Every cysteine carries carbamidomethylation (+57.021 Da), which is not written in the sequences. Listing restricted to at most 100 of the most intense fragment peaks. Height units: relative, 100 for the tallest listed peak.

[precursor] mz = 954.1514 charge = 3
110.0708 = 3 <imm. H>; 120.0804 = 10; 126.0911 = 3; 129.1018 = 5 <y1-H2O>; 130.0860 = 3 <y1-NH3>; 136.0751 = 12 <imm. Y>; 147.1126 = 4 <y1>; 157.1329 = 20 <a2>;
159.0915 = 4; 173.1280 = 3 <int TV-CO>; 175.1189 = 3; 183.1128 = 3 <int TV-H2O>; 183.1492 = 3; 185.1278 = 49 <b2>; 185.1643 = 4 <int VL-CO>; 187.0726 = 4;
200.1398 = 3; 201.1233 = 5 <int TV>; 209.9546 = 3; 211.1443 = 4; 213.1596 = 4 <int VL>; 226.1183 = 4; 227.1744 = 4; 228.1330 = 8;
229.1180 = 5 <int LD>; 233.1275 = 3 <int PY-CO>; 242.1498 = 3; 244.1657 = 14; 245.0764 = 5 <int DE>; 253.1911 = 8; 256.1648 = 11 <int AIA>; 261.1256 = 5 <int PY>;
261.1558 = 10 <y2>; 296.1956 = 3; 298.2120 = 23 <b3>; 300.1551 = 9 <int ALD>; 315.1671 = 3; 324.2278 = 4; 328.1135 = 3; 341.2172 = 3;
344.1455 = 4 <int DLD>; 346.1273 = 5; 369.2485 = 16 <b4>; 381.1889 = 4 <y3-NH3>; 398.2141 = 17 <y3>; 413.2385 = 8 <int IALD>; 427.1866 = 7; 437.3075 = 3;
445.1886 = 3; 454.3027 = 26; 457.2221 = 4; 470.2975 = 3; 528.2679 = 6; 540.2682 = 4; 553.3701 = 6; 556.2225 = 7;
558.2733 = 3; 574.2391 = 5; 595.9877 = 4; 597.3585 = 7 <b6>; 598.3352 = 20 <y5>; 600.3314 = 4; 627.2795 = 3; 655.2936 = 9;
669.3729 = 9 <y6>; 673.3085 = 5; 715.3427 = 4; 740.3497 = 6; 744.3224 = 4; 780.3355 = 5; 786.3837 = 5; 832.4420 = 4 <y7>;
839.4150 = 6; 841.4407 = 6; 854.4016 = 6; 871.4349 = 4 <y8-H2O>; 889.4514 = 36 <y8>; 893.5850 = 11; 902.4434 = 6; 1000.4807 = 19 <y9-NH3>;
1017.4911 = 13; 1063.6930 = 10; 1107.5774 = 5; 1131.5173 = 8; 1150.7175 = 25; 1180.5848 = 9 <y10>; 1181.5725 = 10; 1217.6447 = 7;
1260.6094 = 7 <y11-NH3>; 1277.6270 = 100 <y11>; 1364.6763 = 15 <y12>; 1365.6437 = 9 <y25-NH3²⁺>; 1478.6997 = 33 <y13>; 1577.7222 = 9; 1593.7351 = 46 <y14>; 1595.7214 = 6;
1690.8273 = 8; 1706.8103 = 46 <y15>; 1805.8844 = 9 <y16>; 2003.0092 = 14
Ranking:
  LAIALDLDETVLDNSPYQGYASIHNK - 99%
PTMs: none
Error: +1.2 ppm
Explained intensity: 62%
Cleavages seen: 18 of 25
Stretches of unproven order: L1-A2, L5-D6, L7-T10, Y17-Q18, S22-I23

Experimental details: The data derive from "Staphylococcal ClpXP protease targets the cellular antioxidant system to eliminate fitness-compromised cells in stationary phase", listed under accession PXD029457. Organism: Staphylococcus aureus. Digestion: trypsin. Data acquired on Orbitrap Fusion Lumos.